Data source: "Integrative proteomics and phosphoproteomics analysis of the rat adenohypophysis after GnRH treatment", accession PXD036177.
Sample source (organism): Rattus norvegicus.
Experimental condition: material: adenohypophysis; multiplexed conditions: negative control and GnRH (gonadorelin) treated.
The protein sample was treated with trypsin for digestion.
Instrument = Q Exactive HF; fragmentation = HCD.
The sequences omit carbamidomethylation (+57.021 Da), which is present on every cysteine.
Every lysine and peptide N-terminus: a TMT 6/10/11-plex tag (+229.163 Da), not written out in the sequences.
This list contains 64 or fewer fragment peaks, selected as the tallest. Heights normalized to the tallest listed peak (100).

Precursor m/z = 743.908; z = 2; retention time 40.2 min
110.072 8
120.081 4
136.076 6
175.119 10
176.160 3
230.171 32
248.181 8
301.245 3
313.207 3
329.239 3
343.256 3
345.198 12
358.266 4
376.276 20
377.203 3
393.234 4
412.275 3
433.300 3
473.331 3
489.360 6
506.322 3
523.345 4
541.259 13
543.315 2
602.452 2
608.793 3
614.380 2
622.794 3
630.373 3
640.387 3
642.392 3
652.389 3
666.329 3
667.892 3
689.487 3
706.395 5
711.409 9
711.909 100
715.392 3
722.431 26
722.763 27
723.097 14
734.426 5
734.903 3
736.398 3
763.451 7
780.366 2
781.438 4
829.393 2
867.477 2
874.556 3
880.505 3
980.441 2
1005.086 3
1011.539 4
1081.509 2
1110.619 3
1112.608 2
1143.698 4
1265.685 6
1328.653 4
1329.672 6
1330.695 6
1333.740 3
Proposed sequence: M(ox)VMVEEFK (strong)
Mods: oxidation on M1
Intensity explained: 44%
Source protein: Poly(A) polymerase (Papola, A0A8I6A6U9)
Residues: 350-357
Taxon: Rattus norvegicus
Ion assignments:
711.909,precursor-CH4SO 2+
230.171,tag ion
376.276,y1
706.395,b4
358.266,y1-H2O
781.438,y4
523.345,y2
120.081,imm(F)
1011.539,y6
734.903,precursor-H2O 2+
377.203,b1
652.389,y3
1110.619,y7
412.275,b2-CH4SO
880.505,y5
506.322,y2-NH3
543.315,b3-CH4SO